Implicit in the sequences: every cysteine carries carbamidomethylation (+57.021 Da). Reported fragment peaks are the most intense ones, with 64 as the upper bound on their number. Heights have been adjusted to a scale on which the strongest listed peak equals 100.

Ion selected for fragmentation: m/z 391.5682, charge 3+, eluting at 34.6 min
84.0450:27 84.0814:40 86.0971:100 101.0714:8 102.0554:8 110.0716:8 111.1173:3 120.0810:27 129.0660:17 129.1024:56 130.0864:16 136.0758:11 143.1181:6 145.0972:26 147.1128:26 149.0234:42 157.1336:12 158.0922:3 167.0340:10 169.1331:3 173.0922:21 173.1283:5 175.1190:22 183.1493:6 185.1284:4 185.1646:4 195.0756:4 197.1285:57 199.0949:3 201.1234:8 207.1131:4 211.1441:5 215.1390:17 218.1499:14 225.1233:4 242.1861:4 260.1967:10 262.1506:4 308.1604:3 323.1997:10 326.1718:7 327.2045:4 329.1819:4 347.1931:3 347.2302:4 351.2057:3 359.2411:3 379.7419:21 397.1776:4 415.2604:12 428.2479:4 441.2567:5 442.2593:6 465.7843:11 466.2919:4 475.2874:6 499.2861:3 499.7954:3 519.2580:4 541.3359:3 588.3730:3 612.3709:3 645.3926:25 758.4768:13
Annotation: 147.1128 -> y1, 218.1499 -> y2, 347.1931 -> y3, 475.2874 -> y4, 588.3730 -> y5, 645.3926 -> y6, 323.1997 -> y6++, 758.4768 -> y7, 379.7419 -> y7++, 415.2604 -> y8++, 465.7843 -> y9++, 129.1024 -> y1-H2O, 130.0864 -> y1-NH3, 201.1234 -> y2-NH3, 329.1819 -> y3-H2O, 225.1233 -> b2-H2O, 326.1718 -> b3-H2O, 102.0554 -> a1, 215.1390 -> a2, 428.2479 -> GLKE internal, 84.0450 -> imm. E-H2O, 84.0814 -> imm. K-NH3, 86.0971 -> imm. L/I
Top candidate: EITALGLKEAK
Reliability: very strong, 99%
PTMs: none
Molecular formula: C52H93N13O17
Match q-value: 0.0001
Precursor neutral mass: 1171.683 Da
Order not shown by the fragments: E1-I2

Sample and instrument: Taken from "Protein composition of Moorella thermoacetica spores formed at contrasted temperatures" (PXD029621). Source organism: Moorella thermoacetica ATCC 39073. Experimental condition: strain: ATCC 39073; material: spores; treatment: sporulation at 55 °C; medium: meat liver agar; extract: total spore protein extract. Digested with trypsin. Measured on Exactive Plus (HCD).